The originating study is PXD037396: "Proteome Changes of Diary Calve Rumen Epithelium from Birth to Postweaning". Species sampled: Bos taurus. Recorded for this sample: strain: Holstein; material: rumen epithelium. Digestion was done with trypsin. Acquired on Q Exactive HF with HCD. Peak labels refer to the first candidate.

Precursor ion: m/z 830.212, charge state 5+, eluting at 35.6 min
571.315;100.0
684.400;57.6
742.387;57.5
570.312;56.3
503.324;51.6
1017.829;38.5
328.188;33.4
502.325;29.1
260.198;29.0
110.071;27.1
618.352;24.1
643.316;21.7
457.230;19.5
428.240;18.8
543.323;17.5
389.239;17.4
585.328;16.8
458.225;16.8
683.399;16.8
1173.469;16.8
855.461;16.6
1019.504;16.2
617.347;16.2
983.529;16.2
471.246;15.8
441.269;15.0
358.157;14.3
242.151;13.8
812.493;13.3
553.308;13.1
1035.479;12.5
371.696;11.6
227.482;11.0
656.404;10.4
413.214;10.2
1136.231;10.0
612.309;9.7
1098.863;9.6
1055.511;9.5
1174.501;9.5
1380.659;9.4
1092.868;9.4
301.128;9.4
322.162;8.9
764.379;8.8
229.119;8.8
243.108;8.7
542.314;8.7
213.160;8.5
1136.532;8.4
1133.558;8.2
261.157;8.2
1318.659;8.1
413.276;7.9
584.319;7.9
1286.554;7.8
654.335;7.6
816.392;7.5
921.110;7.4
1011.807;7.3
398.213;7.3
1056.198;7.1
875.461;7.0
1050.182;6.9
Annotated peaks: y2 +NK (261.157) | y3 +H (398.213) | y5 +VN[Deamidated] (612.309) | y18^2 (1035.479) | y24^2 (1380.659) | y27^3 +PGH (1017.829) | y28^3 +L (1055.511) | b2 +HY (301.128) | b5 +QTL (643.316) | b5^2 (322.162) | b6 +V (742.387) | b6^2 (371.696) | b7 +I (855.461) | b7^2 (428.240) | b8 +Q (983.529) | b15^2 (875.461) | immonium H (110.071)
Sequence: HYQTLVIQLPGHPQHQTVTTTEITHLGTC[Carbamidomethyl]QDVN[Deamidated]HNK
P(correct): 85%
Mods: carbamidomethylation on C29 and deamidation on N33; Formula: C179H280N54O58S; Theoretical neutral mass: 4146.0341 Da; From protein: Desmoplakin (DSP, E1BKT9); Residues: 628-663